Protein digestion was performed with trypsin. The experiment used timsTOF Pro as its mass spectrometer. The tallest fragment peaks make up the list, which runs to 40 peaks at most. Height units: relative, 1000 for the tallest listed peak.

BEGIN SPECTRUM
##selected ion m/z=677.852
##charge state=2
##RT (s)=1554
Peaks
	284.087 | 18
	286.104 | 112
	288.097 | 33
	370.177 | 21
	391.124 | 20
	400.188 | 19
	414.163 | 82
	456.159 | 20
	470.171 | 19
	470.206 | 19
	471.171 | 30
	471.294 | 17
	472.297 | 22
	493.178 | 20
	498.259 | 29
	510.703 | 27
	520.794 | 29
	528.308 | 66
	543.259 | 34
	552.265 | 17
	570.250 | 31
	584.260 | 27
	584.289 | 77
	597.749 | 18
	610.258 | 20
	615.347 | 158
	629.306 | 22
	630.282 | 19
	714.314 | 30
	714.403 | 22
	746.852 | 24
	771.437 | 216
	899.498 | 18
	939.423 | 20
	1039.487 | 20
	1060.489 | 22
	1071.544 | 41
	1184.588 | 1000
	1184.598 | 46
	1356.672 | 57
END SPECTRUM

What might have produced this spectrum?
GIP[+15.9949]GDQGVSGPAGVK
P(correct): 90%

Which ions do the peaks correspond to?
286.10: internal-P[+15.9949]GD
414.16: internal-P[+15.9949]GDQ
471.29: y5
528.31: y6
570.25: internal-P[+15.9949]GDQGV
584.26: b6
584.29: y13-NH3^2+
615.35: y7
771.44: y9
899.50: y10
1071.54: y12
1184.59: y13